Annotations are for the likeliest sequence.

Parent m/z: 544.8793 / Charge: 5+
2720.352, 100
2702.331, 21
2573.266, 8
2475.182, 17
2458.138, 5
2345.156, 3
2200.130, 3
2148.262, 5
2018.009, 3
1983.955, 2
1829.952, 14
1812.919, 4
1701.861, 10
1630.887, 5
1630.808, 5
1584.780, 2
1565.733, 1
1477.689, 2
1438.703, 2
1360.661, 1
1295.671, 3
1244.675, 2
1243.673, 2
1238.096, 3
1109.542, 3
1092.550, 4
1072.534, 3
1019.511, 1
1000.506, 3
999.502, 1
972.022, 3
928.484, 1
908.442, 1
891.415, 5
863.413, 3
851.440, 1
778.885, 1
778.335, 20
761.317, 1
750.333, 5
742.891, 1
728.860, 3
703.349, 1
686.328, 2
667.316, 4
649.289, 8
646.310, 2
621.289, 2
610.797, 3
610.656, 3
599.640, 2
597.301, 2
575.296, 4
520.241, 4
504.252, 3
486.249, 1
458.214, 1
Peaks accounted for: 486.249 y(4)-18; 504.252 y(4); 520.241 b(4); 575.296 y(5); 610.656 y(15)^3; 621.289 a(5); 649.289 b(5); 686.328 y(6)-17; 703.349 y(6); 742.891 y(12)-17^2; 750.333 a(6); 761.317 b(6)-17; 778.335 b(6); 851.440 y(14)^2; 863.413 a(7); 891.415 b(7); 972.022 y(16)^2; 1000.506 b(16)-18^2; 1019.511 b(8); 1072.534 b(9)-18; 1092.550 y(18)-17^2; 1238.096 b(20)^2; 1244.675 y(10); 1630.808 y(13); 1701.861 y(14); 1812.919 y(15)-17; 1829.952 y(15); 2018.009 b(16); 2458.138 b(20)-17; 2475.182 b(20); 2720.352 p
Candidate: SRFEEEIKAEQEERKKQAEEVK (very strong, 99%)
Formula: C115H190N34O42
Error: -6.4 ppm
Explained intensity: 75%
Bond coverage: 11 of 21
Measured neutral mass: 2719.360 Da

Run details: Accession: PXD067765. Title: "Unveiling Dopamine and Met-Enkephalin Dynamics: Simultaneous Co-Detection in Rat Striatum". The sample was sourced from Rattus norvegicus. Released neuropeptides captured on C18 microbeads placed on striatal slices, eluted and analysed by nanoLC-nanoESI-TIMS-MS/MS on a Bruker timsTOF Pro 2. Enzyme: none (no digestion step). The mass spectrometer used for acquisition was timsTOF Pro 2.